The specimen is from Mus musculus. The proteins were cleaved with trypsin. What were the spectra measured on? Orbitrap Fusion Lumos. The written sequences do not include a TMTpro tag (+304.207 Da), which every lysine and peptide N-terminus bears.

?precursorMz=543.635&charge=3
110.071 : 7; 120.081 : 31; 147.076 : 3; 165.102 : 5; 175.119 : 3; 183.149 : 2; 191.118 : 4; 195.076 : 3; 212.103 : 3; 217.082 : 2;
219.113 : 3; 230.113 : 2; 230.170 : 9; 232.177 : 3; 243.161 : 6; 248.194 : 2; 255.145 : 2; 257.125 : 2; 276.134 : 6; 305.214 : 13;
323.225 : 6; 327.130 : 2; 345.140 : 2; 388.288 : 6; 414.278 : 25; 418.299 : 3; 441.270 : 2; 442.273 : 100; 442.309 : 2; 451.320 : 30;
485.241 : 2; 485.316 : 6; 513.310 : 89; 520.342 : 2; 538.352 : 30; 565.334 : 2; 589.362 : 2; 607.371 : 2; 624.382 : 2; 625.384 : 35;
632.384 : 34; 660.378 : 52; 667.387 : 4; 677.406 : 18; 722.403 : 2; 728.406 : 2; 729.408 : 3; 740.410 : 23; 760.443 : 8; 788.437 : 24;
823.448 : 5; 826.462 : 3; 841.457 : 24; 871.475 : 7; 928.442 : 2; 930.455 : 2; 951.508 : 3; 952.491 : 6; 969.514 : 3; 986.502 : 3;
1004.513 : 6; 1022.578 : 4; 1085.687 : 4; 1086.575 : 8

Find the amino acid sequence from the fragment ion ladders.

The precursor has m/z 543.635 and charge 3+, which gives a neutral mass of 1627.883 Da.

Reading the y ions from the C-terminus, with water plus a proton (19.018) as the start:
y1 451.320: +432.302 = K(+304.21)
y2 538.352: +87.032 = S
y3 625.384: +87.032 = S
y4 740.410: +115.026 = D
y5 841.457: +101.047 = T
y6 969.514: +128.057 = Q
Spacing between the final y ion and MH+: 659.38 = a stretch of undetermined residues

Starting from a proton (1.007), the b series reads from the N-terminus:
b1 442.273: +441.266 = H with the terminal +304.21
b2 513.310: +71.037 = A
b3 660.378: +147.068 = F
b4 788.437: +128.059 = Q
b6 1004.513: +216.076 = a gap that may be C + L/I, or D + T, or E + S (this step gives no order)
The last b ion falls 606.37 short of MH+ minus water, which corresponds to a stretch of undetermined residues

The match is HAFQTDSSK (calculated mass 1627.882 Da).

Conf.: confident
Fragment assignments: {"b1": 442.273, "b2": 513.310, "b3": 660.378, "y3": 625.384, "a3": 632.384, "Imm-F": 120.081, "y1": 451.320, "y2": 538.352, "a1": 414.278, "y5": 841.457, "b4": 788.437, "y4": 740.410, "cleaved tag": 305.214, "a4": 760.443, "b5-H2O": 871.475, "Imm-H": 110.071, "b6": 1004.513, "y6-NH3": 952.491, "a2": 485.316, "int(FQ)": 276.134, "y5-H2O": 823.448, "int(AF-CO)": 191.118, "y6-H2O": 951.508, "int(QT-H2O)": 212.103, "y6": 969.514, "int(AF)": 219.113, "b6-H2O": 986.502, "y2-H2O": 520.342, "int(TD)": 217.082, "y4-H2O": 722.403, "y3-H2O": 607.371, "int(QTD)": 345.140, "int(QTD-H2O)": 327.130, "int(QT)": 230.113}